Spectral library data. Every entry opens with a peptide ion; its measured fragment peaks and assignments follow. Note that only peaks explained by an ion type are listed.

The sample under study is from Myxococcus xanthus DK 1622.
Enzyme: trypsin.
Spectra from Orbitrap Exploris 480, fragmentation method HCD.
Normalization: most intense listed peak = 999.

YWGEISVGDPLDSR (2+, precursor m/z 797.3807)
262.151 433 y2
322.155 556 a2
350.150 538 b2
373.149 192 int. WGE
377.179 43 y3
407.172 172 b3
508.220 98 a4
536.214 271 b4
587.316 999 y5
621.303 101 a5
649.297 72 b5
702.340 89 y6
759.363 536 y7
858.432 235 y8
945.464 879 y9
1058.548 367 y10
1187.592 84 y11
1244.613 737 y12
Confidence in the match: 99%